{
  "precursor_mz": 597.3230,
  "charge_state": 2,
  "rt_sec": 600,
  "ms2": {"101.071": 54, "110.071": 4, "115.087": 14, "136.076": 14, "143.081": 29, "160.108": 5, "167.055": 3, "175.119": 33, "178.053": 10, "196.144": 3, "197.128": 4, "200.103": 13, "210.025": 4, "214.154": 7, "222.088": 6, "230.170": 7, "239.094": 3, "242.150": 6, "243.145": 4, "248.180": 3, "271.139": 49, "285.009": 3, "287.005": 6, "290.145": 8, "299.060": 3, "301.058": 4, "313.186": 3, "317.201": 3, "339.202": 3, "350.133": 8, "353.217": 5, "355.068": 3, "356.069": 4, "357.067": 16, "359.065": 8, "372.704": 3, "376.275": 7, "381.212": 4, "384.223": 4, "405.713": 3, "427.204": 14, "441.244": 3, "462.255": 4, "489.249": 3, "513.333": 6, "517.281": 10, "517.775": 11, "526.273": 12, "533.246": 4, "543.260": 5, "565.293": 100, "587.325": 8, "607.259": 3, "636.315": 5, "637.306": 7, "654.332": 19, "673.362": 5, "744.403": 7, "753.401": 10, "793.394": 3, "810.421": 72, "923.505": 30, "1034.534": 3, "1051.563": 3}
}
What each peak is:
175.119,y1
290.145,y2
427.204,y3
526.273,y4
654.332,y5
753.401,y6
810.421,y7
405.713,y7^2
923.505,y8
462.255,y8^2
1051.563,y9
143.081,b2
271.139,b3
384.223,b4
441.244,b5
636.315,y5-18
637.306,y5-17
793.394,y7-17
1034.534,y9-17
517.281,y9-18^2
517.775,y9-17^2
115.087,a2
243.145,a3
200.103,internal AQ
214.154,internal QL-28
242.150,internal QL
313.186,internal AQL
101.071,imm. Q
110.071,imm. H
Sequence: AAQLGVQVHDR
Est. probability: 99%
PTMs: none | Precursor error: +0.1 ppm | Cleavages seen: 9 of 10 | From protein: succinate dehydrogenase (DQK91_19490, A0A6P1ZEP4) | Position in protein: 168-178 | Species: Oceanidesulfovibrio marinus | Measured neutral mass: 1192.631 Da

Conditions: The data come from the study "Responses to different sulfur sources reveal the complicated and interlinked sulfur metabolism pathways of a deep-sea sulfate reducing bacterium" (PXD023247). In terms of species, the sample is from Oceanidesulfovibrio marinus. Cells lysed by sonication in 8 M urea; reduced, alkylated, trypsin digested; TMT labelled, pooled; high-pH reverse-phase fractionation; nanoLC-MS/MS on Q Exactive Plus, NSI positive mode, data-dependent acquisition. Experimental condition: run type: fraction series; strain: CS1; material: cells. Digestion of the proteins employed trypsin. MS instrument: Q Exactive Plus | fragmentation: HCD.